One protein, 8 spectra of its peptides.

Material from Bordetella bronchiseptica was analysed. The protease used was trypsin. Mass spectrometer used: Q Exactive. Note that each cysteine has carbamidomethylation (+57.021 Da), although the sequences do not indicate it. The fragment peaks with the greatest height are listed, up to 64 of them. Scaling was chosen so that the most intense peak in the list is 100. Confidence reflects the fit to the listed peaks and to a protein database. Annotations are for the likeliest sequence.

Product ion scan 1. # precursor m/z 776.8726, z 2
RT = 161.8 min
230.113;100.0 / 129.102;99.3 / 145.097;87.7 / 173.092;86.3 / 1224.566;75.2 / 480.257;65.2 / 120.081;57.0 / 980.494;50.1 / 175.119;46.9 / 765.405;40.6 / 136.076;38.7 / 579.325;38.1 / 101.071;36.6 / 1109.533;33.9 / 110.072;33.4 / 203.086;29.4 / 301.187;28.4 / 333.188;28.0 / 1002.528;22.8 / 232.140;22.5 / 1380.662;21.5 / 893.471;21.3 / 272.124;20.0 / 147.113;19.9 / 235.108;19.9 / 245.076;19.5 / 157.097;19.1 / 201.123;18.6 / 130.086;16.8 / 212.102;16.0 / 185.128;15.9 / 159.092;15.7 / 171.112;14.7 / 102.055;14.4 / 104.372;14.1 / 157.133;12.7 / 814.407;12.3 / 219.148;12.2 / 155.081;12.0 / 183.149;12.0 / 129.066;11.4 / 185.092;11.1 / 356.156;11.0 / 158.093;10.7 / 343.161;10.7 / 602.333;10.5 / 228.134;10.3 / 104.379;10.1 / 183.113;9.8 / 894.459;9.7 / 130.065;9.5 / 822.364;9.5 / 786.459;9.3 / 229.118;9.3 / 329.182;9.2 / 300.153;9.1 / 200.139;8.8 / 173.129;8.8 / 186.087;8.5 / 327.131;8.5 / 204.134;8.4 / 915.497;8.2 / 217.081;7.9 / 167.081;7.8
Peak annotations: y1 at 175.119; y2 at 232.140; y3 at 333.188; y4 at 480.257; y5 at 579.325; y6 at 765.405; y7 at 893.471; y8 at 980.494; y9 at 1109.533; y10 at 1224.566; y12 at 1380.662; b2 at 173.092; b3 at 230.113; b4 at 329.182; y1-NH3 at 158.093; b2-H2O at 155.081; b3-H2O at 212.102; a2 at 145.097; a4 at 301.187; internal-AG at 129.066; internal-GV-CO at 129.102; internal-GV at 157.097; internal-ES at 217.081; internal-AGV at 228.134; internal-DE at 245.076; internal-GVD at 272.124; internal-AGVD at 343.161; imm(Q) at 101.071; imm(E) at 102.055; imm(F) at 120.081; imm(W) at 159.092
Ranked matches:
1) TAGVDESQWVFTGR: 99%

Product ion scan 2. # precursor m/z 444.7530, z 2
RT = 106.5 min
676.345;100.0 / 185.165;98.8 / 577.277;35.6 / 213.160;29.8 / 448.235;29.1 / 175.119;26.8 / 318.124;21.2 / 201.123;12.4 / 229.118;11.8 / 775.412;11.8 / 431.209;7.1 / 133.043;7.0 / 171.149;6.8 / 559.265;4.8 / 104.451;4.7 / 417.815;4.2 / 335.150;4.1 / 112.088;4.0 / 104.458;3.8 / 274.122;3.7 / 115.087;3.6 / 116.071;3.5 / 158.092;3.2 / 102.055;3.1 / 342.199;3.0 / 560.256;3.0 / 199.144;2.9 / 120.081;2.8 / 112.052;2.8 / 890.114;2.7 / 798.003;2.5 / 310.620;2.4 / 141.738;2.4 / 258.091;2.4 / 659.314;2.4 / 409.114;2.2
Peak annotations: y1 at 175.119; y2 at 335.150; y3 at 448.235; y4 at 577.277; y5 at 676.345; y6 at 775.412; b2 at 213.160; y1-NH3 at 158.092; y2-NH3 at 318.124; y3-NH3 at 431.209; y4-H2O at 559.265; y4-NH3 at 560.256; y5-NH3 at 659.314; a2 at 185.165; internal-VV-CO at 171.149; internal-VV at 199.144; internal-VE-CO at 201.123; internal-VE at 229.118; internal-LC at 274.122; imm(E) at 102.055; imm(R-NH3) at 112.088; imm(C(cam)) at 133.043
Ranked matches:
1) LVVELCR: 99%

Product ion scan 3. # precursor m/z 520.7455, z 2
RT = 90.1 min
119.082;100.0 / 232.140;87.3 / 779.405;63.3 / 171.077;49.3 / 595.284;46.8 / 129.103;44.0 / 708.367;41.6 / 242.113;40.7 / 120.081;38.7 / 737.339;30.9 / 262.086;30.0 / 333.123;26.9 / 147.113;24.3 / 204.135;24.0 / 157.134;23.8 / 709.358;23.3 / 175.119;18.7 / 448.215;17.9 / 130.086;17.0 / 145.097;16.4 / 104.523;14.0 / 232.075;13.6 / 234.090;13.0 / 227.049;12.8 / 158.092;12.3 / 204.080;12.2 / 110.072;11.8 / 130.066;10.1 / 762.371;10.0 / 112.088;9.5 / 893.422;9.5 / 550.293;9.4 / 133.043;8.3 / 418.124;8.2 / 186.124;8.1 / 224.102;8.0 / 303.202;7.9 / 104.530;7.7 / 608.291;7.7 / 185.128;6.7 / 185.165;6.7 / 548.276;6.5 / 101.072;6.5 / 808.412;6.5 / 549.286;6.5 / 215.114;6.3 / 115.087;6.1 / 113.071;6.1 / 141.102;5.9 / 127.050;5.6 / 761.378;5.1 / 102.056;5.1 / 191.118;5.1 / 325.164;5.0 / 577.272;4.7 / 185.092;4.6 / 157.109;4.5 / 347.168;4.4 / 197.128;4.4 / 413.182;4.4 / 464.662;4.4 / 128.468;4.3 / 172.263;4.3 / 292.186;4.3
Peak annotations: y1 at 175.119; y2 at 232.140; y3 at 347.168; y4 at 448.215; y5 at 595.284; y6 at 708.367; y7 at 779.405; b2 at 262.086; b3 at 333.123; y1-H2O at 157.109; y1-NH3 at 158.092; y2-NH3 at 215.114; y5-H2O at 577.272; y7-NH3 at 762.371; a2 at 234.090; imm(R-NH3) at 112.088; imm(F) at 120.081; imm(C(cam)) at 133.043
Ranked matches:
1) TCALFTDGR: 99%

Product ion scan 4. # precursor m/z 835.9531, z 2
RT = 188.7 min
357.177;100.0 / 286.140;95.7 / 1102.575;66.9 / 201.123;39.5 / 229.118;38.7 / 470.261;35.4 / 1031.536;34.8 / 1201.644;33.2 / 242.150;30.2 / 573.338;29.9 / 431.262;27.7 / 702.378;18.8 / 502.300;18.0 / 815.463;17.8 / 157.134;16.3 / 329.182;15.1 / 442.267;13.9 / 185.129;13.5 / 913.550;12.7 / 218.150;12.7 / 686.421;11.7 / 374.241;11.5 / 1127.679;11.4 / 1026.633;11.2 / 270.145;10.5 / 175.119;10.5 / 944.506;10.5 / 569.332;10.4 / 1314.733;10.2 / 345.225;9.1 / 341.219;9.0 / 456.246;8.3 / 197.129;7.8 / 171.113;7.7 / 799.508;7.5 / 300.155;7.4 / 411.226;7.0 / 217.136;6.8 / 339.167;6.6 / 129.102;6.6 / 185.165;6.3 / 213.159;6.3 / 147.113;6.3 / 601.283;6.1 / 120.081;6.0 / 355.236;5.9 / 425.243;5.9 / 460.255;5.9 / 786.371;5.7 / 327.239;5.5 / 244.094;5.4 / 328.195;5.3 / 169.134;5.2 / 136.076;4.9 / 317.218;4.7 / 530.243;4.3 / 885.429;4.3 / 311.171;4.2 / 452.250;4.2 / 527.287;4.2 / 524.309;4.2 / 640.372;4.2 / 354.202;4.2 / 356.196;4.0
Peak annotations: y1 at 147.113; y2 at 218.150; y3 at 317.218; y4 at 374.241; y5 at 431.262; y6 at 502.300; y7 at 573.338; y8 at 702.378; y9 at 815.463; y10 at 944.506; y11 at 1031.536; y12 at 1102.575; y13 at 1201.644; y14 at 1314.733; b2 at 229.118; b3 at 286.140; b4 at 357.177; b5 at 470.261; b6 at 569.332; b7 at 640.372; y1-H2O at 129.102; b4-H2O at 339.167; b5-H2O at 452.250; a2 at 201.123; a4 at 329.182; a5 at 442.267; internal-AL-CO at 157.134; internal-LG at 171.113; internal-AL at 185.129; internal-LV-CO at 185.165; internal-LV at 213.159; internal-LGA at 242.150; internal-GALV at 341.219; internal-LGAL at 355.236
Ranked matches:
1) DLGALVASEIEAAGGVAK: 99%

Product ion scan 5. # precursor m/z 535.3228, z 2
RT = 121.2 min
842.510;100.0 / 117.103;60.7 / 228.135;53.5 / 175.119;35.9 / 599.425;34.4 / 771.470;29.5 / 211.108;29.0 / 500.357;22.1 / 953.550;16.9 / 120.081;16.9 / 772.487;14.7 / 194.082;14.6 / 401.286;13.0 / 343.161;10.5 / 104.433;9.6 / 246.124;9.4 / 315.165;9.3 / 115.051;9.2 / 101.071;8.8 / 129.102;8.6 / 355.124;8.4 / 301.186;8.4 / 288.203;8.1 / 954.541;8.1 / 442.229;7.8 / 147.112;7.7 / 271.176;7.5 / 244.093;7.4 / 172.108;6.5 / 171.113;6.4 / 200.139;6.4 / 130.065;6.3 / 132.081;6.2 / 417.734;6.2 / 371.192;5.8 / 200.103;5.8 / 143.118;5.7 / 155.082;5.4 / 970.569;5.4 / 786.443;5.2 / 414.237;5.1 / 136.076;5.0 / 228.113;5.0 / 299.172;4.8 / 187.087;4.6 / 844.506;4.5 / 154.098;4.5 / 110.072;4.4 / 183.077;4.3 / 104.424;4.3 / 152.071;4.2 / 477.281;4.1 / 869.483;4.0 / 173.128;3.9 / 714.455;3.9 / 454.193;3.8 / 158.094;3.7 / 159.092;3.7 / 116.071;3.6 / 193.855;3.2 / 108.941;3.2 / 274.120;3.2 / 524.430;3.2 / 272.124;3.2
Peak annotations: y1 at 175.119; y2 at 288.203; y3 at 401.286; y4 at 500.357; y5 at 599.425; y6 at 714.455; y7 at 771.470; y8 at 842.510; y9 at 970.569; b2 at 228.135; b3 at 299.172; y1-NH3 at 158.094; y9-NH3 at 953.550; b2-NH3 at 211.108; b5-NH3 at 454.193; a2 at 200.139; a3 at 271.176; internal-QA-CO at 172.108; internal-QA at 200.103; internal-AGD at 244.093; internal-GDV at 272.124; internal-AGDV at 343.161; internal-GDVV at 371.192; imm(Q) at 101.071
Ranked matches:
1) VQAGDVVIIR: 99%

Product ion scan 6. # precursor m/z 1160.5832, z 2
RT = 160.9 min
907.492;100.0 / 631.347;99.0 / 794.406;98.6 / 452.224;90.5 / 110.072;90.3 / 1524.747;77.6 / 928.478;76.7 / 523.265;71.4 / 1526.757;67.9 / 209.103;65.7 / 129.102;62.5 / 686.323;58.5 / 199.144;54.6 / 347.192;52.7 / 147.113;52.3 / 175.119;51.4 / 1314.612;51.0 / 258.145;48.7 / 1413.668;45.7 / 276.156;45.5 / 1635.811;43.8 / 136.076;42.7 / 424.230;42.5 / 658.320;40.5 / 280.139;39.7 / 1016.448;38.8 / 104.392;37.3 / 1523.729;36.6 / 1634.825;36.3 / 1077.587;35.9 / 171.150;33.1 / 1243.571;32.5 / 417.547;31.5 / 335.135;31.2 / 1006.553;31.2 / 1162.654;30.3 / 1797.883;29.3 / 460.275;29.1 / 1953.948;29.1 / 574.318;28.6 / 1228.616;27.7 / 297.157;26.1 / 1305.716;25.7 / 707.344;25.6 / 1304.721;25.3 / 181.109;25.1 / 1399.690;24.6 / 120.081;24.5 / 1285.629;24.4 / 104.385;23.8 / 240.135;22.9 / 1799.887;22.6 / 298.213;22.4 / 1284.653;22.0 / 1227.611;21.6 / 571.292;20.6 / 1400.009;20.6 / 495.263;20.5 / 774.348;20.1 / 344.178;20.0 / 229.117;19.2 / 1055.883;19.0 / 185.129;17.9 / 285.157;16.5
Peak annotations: y1 at 147.113; y2 at 276.156; y3 at 347.192; y4 at 460.275; y5 at 574.318; y6 at 631.347; y7 at 794.406; y8 at 907.492; y9 at 1006.553; y10 at 1077.587; y13 at 1304.721; y16 at 1634.825; y17 at 1797.883; b4 at 452.224; b5 at 523.265; b6 at 686.323; b9 at 1016.448; b12 at 1243.571; b13 at 1314.612; b14 at 1413.668; b14++ at 707.344; b15 at 1526.757; y1-H2O at 129.102; y2-H2O at 258.145; b3-H2O at 297.157; a4 at 424.230; internal-AH-CO at 181.109; internal-LA at 185.129; internal-AH at 209.103; internal-AHA at 280.139; internal-GNL at 285.157; internal-YGN at 335.135; imm(H) at 110.072; imm(Y) at 136.076; y13 M+1 at 1305.716
Ranked matches:
1) DKAHAYSQDGGLAVLYGNLAEK: 99%

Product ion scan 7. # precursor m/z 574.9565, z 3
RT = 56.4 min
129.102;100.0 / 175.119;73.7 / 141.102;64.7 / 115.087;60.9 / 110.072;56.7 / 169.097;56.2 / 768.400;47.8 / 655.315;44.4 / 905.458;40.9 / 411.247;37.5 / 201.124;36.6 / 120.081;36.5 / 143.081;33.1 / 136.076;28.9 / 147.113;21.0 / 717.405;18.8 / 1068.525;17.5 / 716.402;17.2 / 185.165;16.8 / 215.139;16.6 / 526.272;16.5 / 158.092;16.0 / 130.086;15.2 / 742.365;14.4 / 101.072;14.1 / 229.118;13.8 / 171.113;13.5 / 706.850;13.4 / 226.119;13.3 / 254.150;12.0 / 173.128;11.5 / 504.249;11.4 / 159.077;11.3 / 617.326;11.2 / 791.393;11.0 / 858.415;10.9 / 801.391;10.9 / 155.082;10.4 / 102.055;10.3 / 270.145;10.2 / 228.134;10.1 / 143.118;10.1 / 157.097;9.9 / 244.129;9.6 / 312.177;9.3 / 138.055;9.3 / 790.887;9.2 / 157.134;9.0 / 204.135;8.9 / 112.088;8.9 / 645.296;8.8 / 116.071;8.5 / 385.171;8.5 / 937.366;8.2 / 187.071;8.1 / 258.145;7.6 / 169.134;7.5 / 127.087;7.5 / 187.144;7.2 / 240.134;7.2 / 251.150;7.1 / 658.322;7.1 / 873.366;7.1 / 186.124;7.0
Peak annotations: y1 at 175.119; y2 at 312.177; y3 at 411.247; y4 at 526.272; y5 at 655.315; y6 at 768.400; y7 at 905.458; y8 at 1068.525; y11++ at 706.850; y12++ at 742.365; y13++ at 790.887; b2 at 143.081; b3 at 240.134; y1-NH3 at 158.092; a2 at 115.087; internal-AP-CO at 141.102; internal-AP at 169.097; internal-DK at 244.129; internal-HI at 251.150; internal-PAT at 270.145; internal-PATD at 385.171; imm(E) at 102.055; imm(H) at 110.072; imm(R-NH3) at 112.088; imm(Y) at 136.076; y13++ M+1 at 791.393
Ranked matches:
1) AAPATDKYHIEDVHR: 99%

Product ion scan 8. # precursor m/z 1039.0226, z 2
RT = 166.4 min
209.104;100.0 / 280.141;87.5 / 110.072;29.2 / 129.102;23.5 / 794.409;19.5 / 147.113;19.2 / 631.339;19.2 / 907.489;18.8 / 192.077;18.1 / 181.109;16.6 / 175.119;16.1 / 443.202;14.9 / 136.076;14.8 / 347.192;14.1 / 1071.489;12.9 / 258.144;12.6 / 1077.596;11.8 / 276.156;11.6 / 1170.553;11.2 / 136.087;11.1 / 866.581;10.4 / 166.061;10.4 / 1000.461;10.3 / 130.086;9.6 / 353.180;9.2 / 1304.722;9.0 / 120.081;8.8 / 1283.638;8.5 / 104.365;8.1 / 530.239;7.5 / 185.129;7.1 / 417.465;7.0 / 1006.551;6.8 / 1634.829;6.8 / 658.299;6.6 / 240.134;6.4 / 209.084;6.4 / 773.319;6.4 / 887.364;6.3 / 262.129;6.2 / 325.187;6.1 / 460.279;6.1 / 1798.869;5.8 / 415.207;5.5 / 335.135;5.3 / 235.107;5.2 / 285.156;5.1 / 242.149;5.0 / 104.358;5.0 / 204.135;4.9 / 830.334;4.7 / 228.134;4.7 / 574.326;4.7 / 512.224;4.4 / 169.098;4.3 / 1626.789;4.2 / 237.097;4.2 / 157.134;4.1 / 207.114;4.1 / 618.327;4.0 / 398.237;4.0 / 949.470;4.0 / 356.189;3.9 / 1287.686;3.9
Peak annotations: y1 at 147.113; y2 at 276.156; y3 at 347.192; y4 at 460.279; y5 at 574.326; y6 at 631.339; y7 at 794.409; y8 at 907.489; y9 at 1006.551; y10 at 1077.596; y13 at 1304.722; y16 at 1634.829; b2 at 209.104; b3 at 280.141; b4 at 443.202; b5 at 530.239; b6 at 658.299; b7 at 773.319; b8 at 830.334; b9 at 887.364; b10 at 1000.461; b11 at 1071.489; b12 at 1170.553; b13 at 1283.638; y1-H2O at 129.102; y1-NH3 at 130.086; y2-H2O at 258.144; y13-NH3 at 1287.686; b3-H2O at 262.129; b5-H2O at 512.224; a2 at 181.109; a4 at 415.207; internal-LA-CO at 157.134; internal-LA at 185.129; internal-AY-CO at 207.114; internal-NL at 228.134; internal-AY at 235.107; internal-GLA at 242.149; internal-GNL at 285.156; internal-YGN at 335.135; imm(H) at 110.072; imm(Y) at 136.076
Ranked matches:
1) AHAYSQDGGLAVLYGNLAEK: 99%

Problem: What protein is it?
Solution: Dihydroxy-acid dehydratase 1 (ilvD1, Q7WQA2).

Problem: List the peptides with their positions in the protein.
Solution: DLGALVASEIEAAGGVAK (55-72), LVVELCR (241-247), AAPATDKYHIEDVHR (317-331), DKAHAYSQDGGLAVLYGNLAEK (414-435), AHAYSQDGGLAVLYGNLAEK (416-435), TAGVDESQWVFTGR (441-454), VQAGDVVIIR (473-482), TCALFTDGR (510-518).

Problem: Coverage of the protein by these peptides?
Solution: The covered part amounts to 95 of 619 residues (15%).